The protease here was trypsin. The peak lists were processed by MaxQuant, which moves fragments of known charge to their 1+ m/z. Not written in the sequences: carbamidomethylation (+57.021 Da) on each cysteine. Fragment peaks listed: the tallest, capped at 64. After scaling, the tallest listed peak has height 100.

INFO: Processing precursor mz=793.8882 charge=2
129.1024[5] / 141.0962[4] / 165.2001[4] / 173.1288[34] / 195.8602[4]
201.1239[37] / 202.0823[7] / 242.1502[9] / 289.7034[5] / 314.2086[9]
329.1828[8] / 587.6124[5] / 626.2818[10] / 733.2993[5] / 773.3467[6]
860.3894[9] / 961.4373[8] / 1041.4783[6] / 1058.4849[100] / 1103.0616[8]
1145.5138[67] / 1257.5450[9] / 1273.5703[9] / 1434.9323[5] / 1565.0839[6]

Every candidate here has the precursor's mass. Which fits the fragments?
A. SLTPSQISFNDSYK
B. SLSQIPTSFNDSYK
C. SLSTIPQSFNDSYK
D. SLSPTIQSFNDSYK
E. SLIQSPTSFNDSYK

Answer: E, SLIQSPTSFNDSYK. Match counts for b and y ions: 4 for A, 6 for B, 4 for C, 4 for D and 9 for E.

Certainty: secure
Explained peaks: 129.1024 = y1-H2O; 173.1288 = a2; 201.1239 = b2; 242.1502 = IQ internal; 314.2086 = b3; 329.1828 = IQS internal; 626.2818 = y5; 773.3467 = y6; 860.3894 = y7; 961.4373 = y8; 1058.4849 = y9; 1145.5138 = y10; 1273.5703 = y11